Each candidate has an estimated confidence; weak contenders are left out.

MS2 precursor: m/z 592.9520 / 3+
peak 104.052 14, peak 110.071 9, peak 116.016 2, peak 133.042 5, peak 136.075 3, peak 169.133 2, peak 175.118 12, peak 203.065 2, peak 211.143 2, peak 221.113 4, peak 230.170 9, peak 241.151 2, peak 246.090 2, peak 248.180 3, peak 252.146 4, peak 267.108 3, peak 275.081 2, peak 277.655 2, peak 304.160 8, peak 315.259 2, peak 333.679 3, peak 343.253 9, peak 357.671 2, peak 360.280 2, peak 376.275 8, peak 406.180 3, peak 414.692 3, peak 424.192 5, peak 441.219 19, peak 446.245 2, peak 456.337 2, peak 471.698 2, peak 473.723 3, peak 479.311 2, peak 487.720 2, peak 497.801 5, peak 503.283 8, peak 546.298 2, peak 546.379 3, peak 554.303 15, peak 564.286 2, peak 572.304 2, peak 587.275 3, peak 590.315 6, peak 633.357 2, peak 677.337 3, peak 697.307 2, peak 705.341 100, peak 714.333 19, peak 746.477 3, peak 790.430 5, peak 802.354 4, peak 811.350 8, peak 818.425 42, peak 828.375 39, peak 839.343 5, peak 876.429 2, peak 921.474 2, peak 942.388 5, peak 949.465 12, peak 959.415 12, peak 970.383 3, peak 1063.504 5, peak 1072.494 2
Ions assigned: y1 175.118, y2 304.160, y3 441.219, y3++ 221.113, y4 554.303, y4++ 277.655, y5 714.333, y5++ 357.671, y6 828.375, y6++ 414.692, y7 959.415, y8 1072.494, b1 343.253, b2 503.283, b3 590.315, b4 705.341, b5 818.425, b6 949.465, b7 1063.504, y3-NH3 424.192, y5-NH3 697.307, y6-NH3 811.350, y6-NH3++ 406.180, y7-NH3 942.388, y7-NH3++ 471.698, b3-H2O 572.304, a1 315.259, a5 790.430, a6 921.474, precursor-NH3+++ 587.275, internal-SD 203.065, internal-MN 246.090, internal-HE 267.108, internal-NC[Carbamidomethyl] 275.081, imm M 104.052, imm H 110.071, imm C(cam) 133.042, intact tag 230.170
Match: [TMT6plex]-LC[Carbamidomethyl]SDLMNC[Carbamidomethyl]LHER (high, 99%)
Chemical formula: C69[13C]4H122N21[15N]O23S3
Mass error: +1.2 ppm
Taxon: Felis catus
Stretches of unproven order: none

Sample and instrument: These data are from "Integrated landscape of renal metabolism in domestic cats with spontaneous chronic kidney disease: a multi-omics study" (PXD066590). Sample origin: Felis catus. The sample: material: kidney cortex. Enzymatic digestion was performed using trypsin. These spectra were measured on Orbitrap Fusion Lumos.